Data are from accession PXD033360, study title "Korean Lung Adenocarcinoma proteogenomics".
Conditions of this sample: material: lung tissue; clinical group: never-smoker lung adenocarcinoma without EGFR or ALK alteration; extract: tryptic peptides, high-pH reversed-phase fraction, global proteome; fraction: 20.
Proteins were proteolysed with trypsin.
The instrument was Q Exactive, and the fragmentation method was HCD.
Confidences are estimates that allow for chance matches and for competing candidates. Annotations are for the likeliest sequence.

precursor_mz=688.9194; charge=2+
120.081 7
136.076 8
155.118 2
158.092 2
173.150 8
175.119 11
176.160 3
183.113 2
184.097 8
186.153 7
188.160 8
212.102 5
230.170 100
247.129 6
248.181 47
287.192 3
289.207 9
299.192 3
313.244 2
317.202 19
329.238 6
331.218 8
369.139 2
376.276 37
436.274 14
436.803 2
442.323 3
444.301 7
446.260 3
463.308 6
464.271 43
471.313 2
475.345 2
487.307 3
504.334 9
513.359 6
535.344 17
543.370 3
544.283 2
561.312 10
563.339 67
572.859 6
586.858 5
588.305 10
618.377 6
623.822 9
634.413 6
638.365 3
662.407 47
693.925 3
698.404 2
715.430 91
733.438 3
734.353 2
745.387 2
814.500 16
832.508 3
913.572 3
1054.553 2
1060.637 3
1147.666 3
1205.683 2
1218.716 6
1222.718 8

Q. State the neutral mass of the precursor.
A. (m/z − 1.00728) × 2 = 1375.824 Da.

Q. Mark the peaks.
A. 120.081 [immonium F]; 212.102 [internal-PN]; 230.170 [tag ion]; 289.207 [a1]; 317.202 [b1]; 376.276 [y1]; 436.274 [a2]; 446.260 [b2-H2O]; 464.271 [b2]; 487.307 [y2-NH3]; 504.334 [y2]; 535.344 [a3]; 563.339 [b3]; 618.377 [y3]; 634.413 [a4]; 662.407 [b4]; 698.404 [y4-NH3]; 715.430 [y4]; 814.500 [y5]; 913.572 [y6]; 1060.637 [y7]

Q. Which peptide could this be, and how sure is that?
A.
- [TMT6plex]-SFVVPNQK[TMT6plex], 0.99

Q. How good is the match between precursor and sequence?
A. By calculation the m/z is 688.9187, which means an error of +1.0 ppm.

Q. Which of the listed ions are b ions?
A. b1, b2, b3 and b4.

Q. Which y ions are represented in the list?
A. y1, y2, y3, y4, y5, y6 and y7.